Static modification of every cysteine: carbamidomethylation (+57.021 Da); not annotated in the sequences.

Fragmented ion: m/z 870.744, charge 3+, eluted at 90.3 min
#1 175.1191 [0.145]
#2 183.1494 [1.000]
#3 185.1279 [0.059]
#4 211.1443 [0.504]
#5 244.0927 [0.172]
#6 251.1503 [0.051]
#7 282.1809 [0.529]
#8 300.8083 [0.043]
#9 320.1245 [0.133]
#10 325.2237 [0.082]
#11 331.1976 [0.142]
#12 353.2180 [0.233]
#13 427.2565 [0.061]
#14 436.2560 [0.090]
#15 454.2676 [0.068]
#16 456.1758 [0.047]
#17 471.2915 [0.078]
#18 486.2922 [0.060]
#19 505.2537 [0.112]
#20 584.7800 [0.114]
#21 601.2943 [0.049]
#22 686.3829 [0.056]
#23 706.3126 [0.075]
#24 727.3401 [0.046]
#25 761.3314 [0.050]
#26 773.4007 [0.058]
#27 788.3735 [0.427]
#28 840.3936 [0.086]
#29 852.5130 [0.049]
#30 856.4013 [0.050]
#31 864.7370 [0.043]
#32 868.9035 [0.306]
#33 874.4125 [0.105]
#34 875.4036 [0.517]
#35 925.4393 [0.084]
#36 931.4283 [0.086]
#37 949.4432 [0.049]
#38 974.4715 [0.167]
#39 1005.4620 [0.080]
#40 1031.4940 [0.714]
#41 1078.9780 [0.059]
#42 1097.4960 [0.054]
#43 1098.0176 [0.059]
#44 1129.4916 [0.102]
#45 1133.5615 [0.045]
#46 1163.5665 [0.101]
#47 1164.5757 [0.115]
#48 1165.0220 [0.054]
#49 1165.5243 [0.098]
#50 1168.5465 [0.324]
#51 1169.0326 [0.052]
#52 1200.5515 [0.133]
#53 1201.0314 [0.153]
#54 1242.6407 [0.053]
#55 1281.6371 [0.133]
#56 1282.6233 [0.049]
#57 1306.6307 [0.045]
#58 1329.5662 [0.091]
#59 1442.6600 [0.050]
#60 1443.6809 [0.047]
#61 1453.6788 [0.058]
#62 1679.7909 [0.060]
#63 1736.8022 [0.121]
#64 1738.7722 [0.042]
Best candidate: PIAATM[Oxidation]CIGPEGDLHGVSPGECAVR [0.99]
PTMs: oxidation on M6; Share of listed intensity explained: 82%; Bond coverage: 18 of 24; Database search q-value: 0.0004; Precursor neutral mass: 2609.210 Da
Marked peaks:
175.1191  y(1)
505.2537  y(4)
788.3735  y(7)
875.4036  y(8)
974.4715  y(9)
1031.4940  y(10)
1168.5465  y(11)
584.7800  y(11)(2+)
1281.6371  y(12)
1453.6788  y(14)
727.3401  y(14)(2+)
1679.7909  y(16)
840.3936  y(16)(2+)
1736.8022  y(17)
868.9035  y(17)(2+)
925.4393  y(18)(2+)
1005.4620  y(19)(2+)
1078.9780  y(20)(2+)
1129.4916  y(21)(2+)
1165.0220  y(22)(2+)
1200.5515  y(23)(2+)
211.1443  b(2)
282.1809  b(3)
353.2180  b(4)
454.2676  b(5)
601.2943  b(6)
761.3314  b(7)
874.4125  b(8)
931.4283  b(9)
1329.5662  b(13)
1442.6600  b(14)
1169.0326  b(23)(2+)
1097.4960  y(21)-64(2+)
436.2560  b(5)-18
856.4013  b(8)-18
183.1494  a(2)
325.2237  a(4)
864.7370  p-18(3+)
185.1279  internal IA
251.1503  internal LH
320.1245  internal ATM[Oxidation]
1165.5243  y(22)(2+) isotope

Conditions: The sample comes from Rattus norvegicus. Sample details: strain: Sprague-Dawley; material: liver; treatment: none (standard diet alone); dose: 0 mg/kg body weight; medium: standard diet; time: 12 weeks. Peptides were produced with trypsin as the protease. These are HCD spectra acquired on Q Exactive.